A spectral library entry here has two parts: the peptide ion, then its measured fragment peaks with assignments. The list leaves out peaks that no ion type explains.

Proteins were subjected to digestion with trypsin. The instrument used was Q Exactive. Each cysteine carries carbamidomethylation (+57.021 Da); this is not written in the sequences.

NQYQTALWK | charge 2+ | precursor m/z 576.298
333.193(1.00) = y2
159.092(0.93) = imm. W
136.076(0.83) = imm. Y
147.113(0.56) = y1
226.083(0.54) = b2-17
243.110(0.49) = b2
130.087(0.42) = y1-17
618.364(0.39) = y5
129.103(0.34) = y1-18
446.276(0.31) = y3
292.130(0.30) = internal QY
729.393(0.28) = y6-17
909.481(0.25) = y7
517.315(0.22) = y4
286.177(0.19) = internal TAL
101.072(0.18) = imm. Q
316.165(0.17) = y2-17
746.426(0.17) = y6
230.114(0.15) = internal QT
173.092(0.15) = internal TA
301.152(0.14) = internal QTA
406.173(0.13) = b3
300.170(0.13) = internal LW
Conf.: high

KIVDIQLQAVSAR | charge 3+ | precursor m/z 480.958
503.295(1.00) = y5
631.354(0.57) = y6
432.258(0.42) = y4
333.188(0.39) = y3
614.327(0.38) = y6-17
175.120(0.37) = y1
456.285(0.34) = b4
744.438(0.32) = y7
569.369(0.29) = b5
697.425(0.28) = b6
613.342(0.21) = y6-18
315.177(0.18) = y3-18
316.162(0.17) = y3-17
242.150(0.16) = internal IQ
341.255(0.12) = b3
541.374(0.11) = a5
328.188(0.10) = internal IVD
246.157(0.08) = y2
229.128(0.08) = y2-17
810.506(0.07) = b7
357.177(0.07) = internal DIQ
680.404(0.07) = b6-17
Conf.: high